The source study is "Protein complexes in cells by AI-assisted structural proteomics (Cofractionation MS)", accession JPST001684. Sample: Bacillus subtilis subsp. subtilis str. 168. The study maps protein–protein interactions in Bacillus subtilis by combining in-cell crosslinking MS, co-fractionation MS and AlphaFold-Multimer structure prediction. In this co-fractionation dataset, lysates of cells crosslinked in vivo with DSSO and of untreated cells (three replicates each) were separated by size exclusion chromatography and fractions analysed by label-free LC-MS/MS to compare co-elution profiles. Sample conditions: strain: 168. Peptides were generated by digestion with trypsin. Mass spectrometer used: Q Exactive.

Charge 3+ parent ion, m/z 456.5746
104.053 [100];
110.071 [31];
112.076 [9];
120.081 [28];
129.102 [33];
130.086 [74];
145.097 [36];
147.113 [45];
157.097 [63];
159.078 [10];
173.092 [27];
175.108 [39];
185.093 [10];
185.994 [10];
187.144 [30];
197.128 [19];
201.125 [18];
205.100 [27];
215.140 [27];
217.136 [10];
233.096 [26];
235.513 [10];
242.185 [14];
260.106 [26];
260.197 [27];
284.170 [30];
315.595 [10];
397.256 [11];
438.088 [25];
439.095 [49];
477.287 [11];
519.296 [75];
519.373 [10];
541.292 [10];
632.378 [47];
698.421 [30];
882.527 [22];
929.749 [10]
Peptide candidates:
1. TMTASLMLGAMLK (probable)
Modified residues: none
Chemical formula: C58H106N14O17S3
Precursor error: -0.2 ppm
Share of listed intensity explained: 45%
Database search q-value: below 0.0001
Precursor neutral mass: 1366.702 Da
Order not fixed by the main ion series: T1-M2, T3-M7, G9-M11
Annotation:
m/z 104.053: immonium M
m/z 129.102: y1-18
m/z 130.086: y1-17
m/z 147.113: y1
m/z 205.100: a2
m/z 233.096: b2
m/z 242.185: y2-18
m/z 260.106: GAM internal
m/z 260.197: y2
m/z 519.296: y5
m/z 632.378: y6